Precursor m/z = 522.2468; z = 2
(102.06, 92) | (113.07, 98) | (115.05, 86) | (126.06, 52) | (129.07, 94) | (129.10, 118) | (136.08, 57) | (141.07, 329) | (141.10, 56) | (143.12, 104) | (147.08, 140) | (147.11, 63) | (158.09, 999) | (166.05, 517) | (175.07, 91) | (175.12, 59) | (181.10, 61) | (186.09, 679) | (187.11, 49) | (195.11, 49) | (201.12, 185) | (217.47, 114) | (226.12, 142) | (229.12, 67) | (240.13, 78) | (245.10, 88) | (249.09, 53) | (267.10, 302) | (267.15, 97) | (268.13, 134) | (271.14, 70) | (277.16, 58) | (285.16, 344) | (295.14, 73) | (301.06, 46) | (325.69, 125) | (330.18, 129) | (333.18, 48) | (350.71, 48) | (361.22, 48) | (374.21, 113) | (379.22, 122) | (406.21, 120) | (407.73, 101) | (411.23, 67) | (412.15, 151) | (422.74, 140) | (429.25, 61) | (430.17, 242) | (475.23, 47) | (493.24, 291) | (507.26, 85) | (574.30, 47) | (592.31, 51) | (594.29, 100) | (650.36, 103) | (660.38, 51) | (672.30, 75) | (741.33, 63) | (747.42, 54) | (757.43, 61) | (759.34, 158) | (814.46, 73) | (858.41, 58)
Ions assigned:
102.06 y1-64
136.08 Y immonium
158.09 a2
166.05 y1
186.09 b2
187.11 int(VS)
249.09 y2-18
267.10 y2
267.15 b3-18
268.13 b3-17
285.16 b3
330.18 int(SK[GG])
406.21 int(K[GG]Y)
411.23 int(VSK[GG]-18)
412.15 y3-18
429.25 int(VSK[GG])
430.17 y3
475.23 int(SK[GG]Y-18)
493.24 int(SK[GG]Y)
507.26 int(K[GG]YT)
592.31 int(VSK[GG]Y)
594.29 int(SK[GG]YT)
672.30 y4
741.33 y5-18
759.34 y5
858.41 y6
Putative peptide: NAVSK[GG]YTM[Oxidation] (99%)
Chemical formula: C43H70N12O16S
Backbone bonds with an ion: 6 of 7
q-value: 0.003
Observed mass: 1042.479 Da
Termini: one end was not made by the enzyme

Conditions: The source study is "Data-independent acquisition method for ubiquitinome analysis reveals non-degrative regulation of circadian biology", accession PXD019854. The biological source of the sample is Homo sapiens. Sample details: strain: U2OS; material: cells; treatment: MG132 (proteasome inhibitor); dose: 10 µM; time: 4 h; medium: DMEM with 10% fetal bovine serum; extract: diGly (K-ε-GG) antibody enrichment; fraction: pool P2. Proteins were proteolysed with trypsin. The instrument in this experiment was Q Exactive; ions were fragmented by HCD.